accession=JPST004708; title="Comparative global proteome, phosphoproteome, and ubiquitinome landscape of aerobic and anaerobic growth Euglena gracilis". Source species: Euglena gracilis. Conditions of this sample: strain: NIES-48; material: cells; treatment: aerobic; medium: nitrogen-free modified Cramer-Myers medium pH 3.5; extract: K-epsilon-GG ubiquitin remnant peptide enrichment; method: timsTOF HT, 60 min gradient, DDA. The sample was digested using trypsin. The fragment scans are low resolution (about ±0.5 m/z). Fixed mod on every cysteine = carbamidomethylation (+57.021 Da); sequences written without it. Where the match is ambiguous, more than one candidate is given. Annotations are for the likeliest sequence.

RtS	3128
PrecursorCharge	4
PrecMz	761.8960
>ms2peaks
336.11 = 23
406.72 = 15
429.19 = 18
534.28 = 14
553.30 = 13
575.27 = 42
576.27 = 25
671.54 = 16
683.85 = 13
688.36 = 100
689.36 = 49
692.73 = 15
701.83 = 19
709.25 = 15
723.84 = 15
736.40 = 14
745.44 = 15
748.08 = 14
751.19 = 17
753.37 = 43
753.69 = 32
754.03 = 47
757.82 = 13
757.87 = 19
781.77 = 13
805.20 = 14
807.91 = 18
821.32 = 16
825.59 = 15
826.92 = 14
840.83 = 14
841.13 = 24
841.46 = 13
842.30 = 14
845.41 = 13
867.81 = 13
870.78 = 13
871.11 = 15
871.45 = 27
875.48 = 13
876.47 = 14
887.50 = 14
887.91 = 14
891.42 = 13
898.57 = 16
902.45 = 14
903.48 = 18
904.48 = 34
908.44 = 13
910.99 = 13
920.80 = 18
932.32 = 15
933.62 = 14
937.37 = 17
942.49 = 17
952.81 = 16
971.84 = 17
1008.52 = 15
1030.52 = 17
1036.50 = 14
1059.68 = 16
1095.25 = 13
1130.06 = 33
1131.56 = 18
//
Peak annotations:
575.27	y5
688.36	y6
902.45	y8
1030.52	y9
336.11	b3
745.44	b6
942.49	b17^2
1130.06	b20^2
753.37	b20^3
701.83	y13^2 or b12^2
689.36	y6 M+1
Assignment: MGFVYFKKAEEALKAVAMQDVLFSHGK, probability 99%
Monoisotopic mass: 3043.5664 Da; Precursor mass error: -3.8 ppm; Order taken from the database: M1-F3, V4-F6, K7-A17, F23-K27